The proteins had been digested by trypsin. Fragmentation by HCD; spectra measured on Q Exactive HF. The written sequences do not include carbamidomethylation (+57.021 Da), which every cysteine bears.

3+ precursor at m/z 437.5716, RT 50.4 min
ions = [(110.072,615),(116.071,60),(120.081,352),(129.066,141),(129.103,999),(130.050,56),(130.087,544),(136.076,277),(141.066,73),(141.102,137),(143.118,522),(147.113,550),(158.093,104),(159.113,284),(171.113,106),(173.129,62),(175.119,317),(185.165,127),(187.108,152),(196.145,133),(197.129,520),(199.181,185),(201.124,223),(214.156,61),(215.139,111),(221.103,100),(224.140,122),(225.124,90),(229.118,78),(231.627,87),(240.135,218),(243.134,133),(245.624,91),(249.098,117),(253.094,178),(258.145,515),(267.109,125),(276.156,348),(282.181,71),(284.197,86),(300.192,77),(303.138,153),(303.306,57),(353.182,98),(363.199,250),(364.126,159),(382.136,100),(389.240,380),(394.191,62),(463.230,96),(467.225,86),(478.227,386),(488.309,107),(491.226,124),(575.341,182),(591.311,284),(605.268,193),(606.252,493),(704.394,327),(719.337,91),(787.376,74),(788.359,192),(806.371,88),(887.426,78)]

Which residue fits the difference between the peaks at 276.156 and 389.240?
A gap of 113.084 fits leucine or isoleucine (L/I), residue mass 113.084.

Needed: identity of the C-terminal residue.
Lysine, K.

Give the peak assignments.
147.113 is y1 +K, 276.156 is y2 +E, 389.240 is y3 +I, 488.309 is y4 +V, 575.341 is y5 +S, 129.103 is y1-H2O, 130.087 is y1-NH3, 258.145 is y2-H2O, 224.140 is b2-H2O, 225.124 is b2-NH3, 353.182 is b3-H2O, 491.226 is b4-NH3, 245.624 is b4-H2O++, 605.268 is b5-H2O, 606.252 is b5-NH3, 303.138 is b5-H2O++, 719.337 is b6-NH3, 806.371 is b7-NH3, 214.156 is a2, 282.181 is int ISV-H2O, 300.192 is int ISV, 364.126 is int EHD-H2O, 382.136 is int EHD, 110.072 is H immonium

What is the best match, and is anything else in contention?
QLEHDISVIEK [confident, 99%]